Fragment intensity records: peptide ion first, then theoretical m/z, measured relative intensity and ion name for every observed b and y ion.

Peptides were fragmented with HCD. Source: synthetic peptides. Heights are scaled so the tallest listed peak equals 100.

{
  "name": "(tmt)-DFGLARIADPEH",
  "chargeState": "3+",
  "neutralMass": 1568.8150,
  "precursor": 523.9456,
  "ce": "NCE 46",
  "data": [[156.0768,100,"y1"],[249.1032,7,"y4 2+"],[285.1194,4,"y2"],[345.1971,15,"b1"],[382.1721,7,"y3"],[445.2583,15,"b6 2+"],[492.2656,5,"b2"],[501.8003,3,"b7 2+"],[537.3189,5,"b8 2+"],[549.2870,18,"b3"],[594.8323,51,"b9 2+"],[643.3588,2,"b10 2+"],[662.3711,16,"b4"],[707.8801,1,"b11 2+"],[733.4082,6,"b5"],[889.5093,1,"b6"]]
}

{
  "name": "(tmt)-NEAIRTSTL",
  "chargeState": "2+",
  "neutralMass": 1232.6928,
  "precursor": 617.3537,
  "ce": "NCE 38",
  "data": [[132.1019,15,"y1"],[233.1496,45,"y2"],[320.1816,3,"y3"],[344.2131,38,"b1"],[407.2426,60,"b5 2+"],[421.2293,3,"y4"],[457.7665,13,"b6 2+"],[473.2557,62,"b2"],[501.2825,19,"b7 2+"],[544.2928,100,"b3"],[551.8063,47,"b8 2+"],[577.3304,15,"y5"],[657.3769,68,"b4"],[690.4145,9,"y6"],[761.4516,37,"y7"],[890.4942,18,"y8"]]
}

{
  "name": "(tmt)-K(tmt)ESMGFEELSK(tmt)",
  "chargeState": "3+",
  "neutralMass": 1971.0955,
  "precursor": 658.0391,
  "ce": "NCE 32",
  "data": [[294.2177,5,"b1 2+"],[358.7390,17,"b2 2+"],[376.2757,28,"y1"],[402.2550,18,"b3 2+"],[463.3078,64,"y2"],[467.7752,19,"b4 2+"],[496.2860,40,"b5 2+"],[569.8202,38,"b6 2+"],[576.3918,40,"y3"],[587.4281,3,"b1"],[634.3415,70,"b7 2+"],[698.8628,100,"b8 2+"],[705.4344,31,"y4"],[755.4048,39,"b9 2+"],[798.9208,14,"b10 2+"],[803.5027,4,"b3"],[834.4770,25,"y5"],[934.5432,5,"b4"],[981.5454,8,"y6"],[991.5647,5,"b5"],[1038.5669,19,"y7"],[1138.6331,5,"b6"],[1169.6074,4,"y8"],[1256.6394,7,"y9"],[1385.6820,4,"y10"],[1396.7183,6,"b8"]]
}

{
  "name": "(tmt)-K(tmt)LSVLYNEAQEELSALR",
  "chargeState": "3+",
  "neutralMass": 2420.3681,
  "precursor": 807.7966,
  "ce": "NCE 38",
  "data": [[175.1190,22,"y1"],[288.2030,4,"y2"],[294.2177,8,"b1 2+"],[350.7597,10,"b2 2+"],[359.2401,7,"y3"],[394.2757,70,"b3 2+"],[443.8099,80,"b4 2+"],[446.2722,14,"y4"],[500.3520,100,"b5 2+"],[559.3562,19,"y5"],[581.8837,40,"b6 2+"],[587.4281,8,"b1"],[638.9051,54,"b7 2+"],[688.3988,22,"y6"],[700.5121,5,"b2"],[703.4264,47,"b8 2+"],[738.9449,21,"b9 2+"],[787.5442,10,"b3"],[802.9742,9,"b10 2+"],[817.4414,25,"y7"],[867.4955,6,"b11 2+"],[886.6126,14,"b4"],[932.0168,6,"b12 2+"],[945.5000,22,"y8"],[988.5589,1,"b13 2+"],[999.6967,14,"b5"],[1016.5371,31,"y9"],[1124.1355,3,"b16 2+"],[1145.5797,13,"y10"],[1162.7600,4,"b6"],[1259.6227,20,"y11"],[1276.8030,3,"b7"],[1422.6859,12,"y12"],[1476.8827,2,"b9"],[1535.7700,5,"y13"],[1634.8384,1,"y14"]]
}

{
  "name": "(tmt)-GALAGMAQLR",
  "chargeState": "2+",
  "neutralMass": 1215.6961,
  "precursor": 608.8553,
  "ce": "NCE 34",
  "data": [[175.1190,100,"y1"],[287.1917,26,"b1"],[288.2030,13,"y2"],[358.2288,41,"b2"],[416.2616,3,"y3"],[471.3128,30,"b3"],[487.2987,5,"y4"],[542.3500,24,"b4"],[599.3714,48,"b5"],[618.3392,2,"y5"],[675.3607,10,"y6"],[730.4119,26,"b6"],[746.3978,11,"y7"],[801.4490,16,"b7"],[859.4818,5,"y8"],[929.5076,11,"b8"],[930.5189,39,"y9"],[1042.5917,6,"b9"]]
}

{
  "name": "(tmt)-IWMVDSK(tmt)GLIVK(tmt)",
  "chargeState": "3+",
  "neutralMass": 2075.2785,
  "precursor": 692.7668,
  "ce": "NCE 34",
  "data": [[343.2543,38,"b1"],[376.2757,18,"y1"],[475.3441,14,"y2"],[529.3336,10,"b2"],[558.3995,4,"y6 2+"],[588.4282,10,"y3"],[601.9155,100,"y7 2+"],[659.4290,11,"y8 2+"],[659.8833,12,"b7 2+"],[660.3741,15,"b3"],[688.3940,8,"b8 2+"],[701.5123,3,"y4"],[708.9631,10,"y9 2+"],[744.9361,12,"b9 2+"],[758.5338,8,"y5"],[759.4425,3,"b4"],[774.4834,12,"y10 2+"],[801.4781,10,"b10 2+"],[851.0123,5,"b11 2+"],[867.5231,32,"y11 2+"],[874.4694,22,"b5"]]
}

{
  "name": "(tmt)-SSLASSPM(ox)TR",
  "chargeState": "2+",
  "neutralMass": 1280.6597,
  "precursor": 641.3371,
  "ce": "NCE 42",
  "data": [[175.1190,100,"y1"],[276.1666,40,"y2"],[317.2022,45,"b1"],[404.2343,56,"b2"],[517.3184,61,"b3"],[520.2548,3,"y4"],[588.3555,86,"b4"],[607.2868,3,"y5"],[675.3875,74,"b5"],[694.3188,2,"y6"],[762.4195,79,"b6"],[765.3560,2,"y7"],[859.4723,3,"b7"]]
}

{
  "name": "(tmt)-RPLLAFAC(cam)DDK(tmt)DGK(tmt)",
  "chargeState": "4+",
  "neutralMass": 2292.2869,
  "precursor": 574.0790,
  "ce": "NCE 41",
  "data": [[193.6393,6,"b1 2+"],[298.7077,12,"b3 2+"],[355.2498,14,"b4 2+"],[376.2757,34,"y1"],[386.2713,24,"b1"],[390.7683,42,"b5 2+"],[433.2972,100,"y2"],[453.2946,46,"y4 2+"],[464.3025,38,"b6 2+"],[499.8211,18,"b7 2+"],[510.8081,28,"y5 2+"],[548.3242,49,"y3"],[568.3216,19,"y6 2+"],[579.8364,6,"b8 2+"],[582.6639,4,"b11 3+"],[596.4081,7,"b3"],[621.0063,13,"b12 3+"],[637.3499,20,"b9 2+"],[648.3369,36,"y7 2+"],[683.8555,41,"y8 2+"],[694.8633,25,"b10 2+"],[709.4922,12,"b4"],[757.3897,23,"y9 2+"],[780.5293,26,"b5"],[792.9083,14,"y10 2+"],[849.4503,3,"y11 2+"],[927.5977,13,"b6"],[931.0057,5,"b12 2+"],[959.5165,3,"b13 2+"],[998.6348,9,"b7"],[1273.6925,8,"b9"],[1388.7194,9,"b10"]]
}

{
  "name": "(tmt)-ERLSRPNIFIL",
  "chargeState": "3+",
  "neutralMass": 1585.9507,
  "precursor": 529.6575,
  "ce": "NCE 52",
  "data": [[132.1019,56,"y1"],[245.1860,12,"y2"],[258.1606,72,"b2 2+"],[314.7026,16,"b3 2+"],[358.2186,50,"b4 2+"],[359.2128,66,"b1"],[436.2692,41,"b5 2+"],[436.7713,16,"y7 2+"],[484.7956,41,"b6 2+"],[515.3139,19,"b2"],[541.8170,100,"b7 2+"],[598.3591,9,"b8 2+"],[628.3979,9,"b3"],[715.4300,28,"b4"],[716.4341,9,"y6"],[968.5839,3,"b6"],[1082.6268,3,"b7"]]
}

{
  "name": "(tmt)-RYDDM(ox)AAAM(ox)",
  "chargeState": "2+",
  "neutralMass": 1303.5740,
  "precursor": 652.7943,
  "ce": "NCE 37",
  "data": [[166.0532,65,"y1"],[237.0903,30,"y2"],[308.1275,4,"y3"],[379.1646,1,"y4"],[386.2713,6,"b1"],[390.1979,100,"b4 2+"],[463.7156,33,"b5 2+"],[499.2342,42,"b6 2+"],[534.7527,63,"b7 2+"],[549.3347,2,"b2"],[570.2713,26,"b8 2+"],[664.3616,22,"b3"],[779.3885,43,"b4"],[926.4240,5,"b5"],[997.4611,8,"b6"],[1068.4982,9,"b7"],[1139.5353,4,"b8"]]
}

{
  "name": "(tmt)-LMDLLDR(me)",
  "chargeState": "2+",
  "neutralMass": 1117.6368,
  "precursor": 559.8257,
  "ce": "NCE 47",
  "data": [[189.1346,100,"y1"],[304.1616,7,"y2"],[343.2543,19,"b1"],[417.2456,4,"y3"],[474.2948,9,"b2"],[530.3297,28,"y4"],[589.3217,61,"b3"],[645.3566,3,"y5"],[702.4058,11,"b4"],[776.3971,5,"y6"],[815.4898,2,"b5"],[930.5168,2,"b6"]]
}

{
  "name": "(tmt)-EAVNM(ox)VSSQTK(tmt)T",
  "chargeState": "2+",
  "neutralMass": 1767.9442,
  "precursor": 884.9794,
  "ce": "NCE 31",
  "data": [[359.2128,59,"b1"],[430.2499,71,"b2"],[477.3234,31,"y2"],[529.3184,82,"b3"],[578.3711,35,"y3"],[643.3613,54,"b4"],[706.4297,19,"y4"],[790.3967,23,"b5"],[793.4617,100,"y5"],[825.4503,59,"b11 2+"],[880.4937,93,"y6"],[889.4651,24,"b6"],[976.4971,7,"b7"],[979.5621,44,"y7"],[1126.5975,15,"y8"],[1191.5876,9,"b9"],[1240.6405,21,"y9"],[1292.6354,8,"b10"],[1339.7089,9,"y10"],[1410.7460,12,"y11"]]
}

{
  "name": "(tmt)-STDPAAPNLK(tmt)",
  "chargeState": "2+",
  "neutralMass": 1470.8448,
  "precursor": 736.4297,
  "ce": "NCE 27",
  "data": [[317.2022,5,"b1"],[376.2757,8,"y1"],[418.2499,4,"b2"],[470.2949,1,"y7 2+"],[489.3598,2,"y2"],[533.2769,100,"b3"],[700.4555,27,"y4"],[701.3668,4,"b5"],[771.4926,5,"y5"],[772.4039,18,"b6"],[842.5297,1,"y6"],[939.5825,55,"y7"],[1054.6094,2,"y8"],[1096.5836,3,"b9"],[1155.6571,2,"y9"]]
}